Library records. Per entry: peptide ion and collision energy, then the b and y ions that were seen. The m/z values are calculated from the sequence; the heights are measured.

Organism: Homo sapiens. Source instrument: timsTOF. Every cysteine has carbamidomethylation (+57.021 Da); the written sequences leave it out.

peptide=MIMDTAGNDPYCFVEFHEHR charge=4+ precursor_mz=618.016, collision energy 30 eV
312.178 22.2 [y2]
376.172 21.0 [b3]
441.220 22.8 [y3]
477.233 27.5 [y7^2]
491.199 24.6 [b4]
550.767 22.5 [y8^2]
578.279 26.0 [y4]
592.247 22.5 [b5]
630.783 60.6 [y9^2]
663.284 54.4 [b6]
712.314 26.9 [y10^2]
720.305 11.5 [b7]
725.348 22.2 [y5]
760.841 100.0 [y11^2]
818.354 24.0 [y12^2]
834.348 31.4 [b8]
854.390 60.4 [y6]
875.376 36.4 [y13^2]
903.886 30.2 [y14^2]
939.405 21.0 [y15^2]
949.375 26.0 [b9]
953.459 40.2 [y7]
989.929 16.3 [y16^2]
1100.527 23.7 [y8]
1112.962 22.8 [y18^2]
1209.491 16.9 [b11]
1260.558 36.1 [y9]

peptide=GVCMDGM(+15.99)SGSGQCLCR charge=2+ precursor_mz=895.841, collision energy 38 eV
317.128 76.5 [b3]
335.150 95.7 [y2]
448.234 83.5 [y3]
563.195 89.6 [b5]
608.264 33.0 [y4]
620.217 57.4 [b6]
767.252 80.9 [b7]
793.344 100.0 [y6]
854.284 42.6 [b8]
880.376 65.2 [y7]
937.398 53.9 [y8]
998.338 60.9 [b10]
1024.430 51.3 [y9]
1171.465 36.5 [y10]
1183.418 46.1 [b12]
1228.487 27.8 [y11]
1343.514 46.1 [y12]
1474.554 21.7 [y13]

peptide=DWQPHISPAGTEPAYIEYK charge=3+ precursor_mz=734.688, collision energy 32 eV
302.114 26.8 [b2]
310.176 25.8 [y2]
389.188 26.6 [b6^2]
430.172 21.6 [b3]
439.219 15.6 [y3]
442.232 100.0 [y7^2]
481.230 12.2 [b8^2]
516.749 15.9 [b9^2]
527.225 18.0 [b4]
545.259 21.4 [b10^2]
552.303 25.8 [y4]
595.783 41.9 [b11^2]
621.306 20.1 [y11^2]
660.304 31.5 [b12^2]
664.284 10.9 [b5]
669.832 23.2 [y12^2]
713.348 21.4 [y13^2]
715.366 16.9 [y5]
777.368 22.4 [b6]
786.403 25.0 [y6]
864.400 24.5 [b7]
882.423 28.4 [b16^2]
883.456 73.7 [y7]
886.946 25.8 [y16^2]
950.976 42.7 [y17^2]
1012.499 12.2 [y8]
1032.490 33.9 [b9]
1089.511 14.6 [b10]
1113.546 10.7 [y9]
1170.568 10.4 [y10]
1190.559 21.9 [b11]
1319.601 8.9 [b12]
1338.658 21.6 [y12]

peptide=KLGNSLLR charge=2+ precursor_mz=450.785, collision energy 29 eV
288.203 18.3 [y2]
401.287 19.1 [y3]
488.319 19.4 [y4]
500.283 13.7 [b5]
602.362 16.5 [y5]
613.367 15.2 [b6]
659.383 100.0 [y6]
726.451 31.2 [b7]
772.468 40.6 [y7]

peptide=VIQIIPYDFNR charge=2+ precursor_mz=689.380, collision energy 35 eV
213.160 3.9 [b2]
289.162 9.4 [y2]
341.218 46.2 [b3]
436.230 16.7 [y3]
454.302 13.0 [b4]
551.257 6.1 [y4]
567.386 8.9 [b5]
664.439 5.9 [b6]
714.321 5.0 [y5]
811.373 100.0 [y6]
827.503 3.5 [b7]
924.457 30.9 [y7]
1037.542 15.4 [y8]
1165.600 15.6 [y9]

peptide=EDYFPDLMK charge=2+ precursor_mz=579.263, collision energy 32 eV
245.077 19.9 [b2]
278.153 16.5 [y2]
391.237 15.3 [y3]
408.140 10.0 [b3]
506.264 11.1 [y4]
603.317 100.0 [y5]
750.385 25.7 [y6]
767.288 17.1 [b6]
913.449 10.0 [y7]
1028.476 12.8 [y8]

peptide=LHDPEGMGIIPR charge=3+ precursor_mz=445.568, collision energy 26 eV
251.150 15.1 [b2]
272.172 30.7 [y2]
366.177 60.3 [b3]
372.215 16.5 [y7^2]
385.256 78.1 [y3]
463.230 13.7 [b4]
498.340 8.8 [y4]
555.361 100.0 [y5]
592.273 15.1 [b5]
649.294 54.6 [b6]
686.402 11.4 [y6]
743.423 8.8 [y7]
780.334 11.9 [b7]
837.356 24.2 [b8]
950.440 16.5 [b9]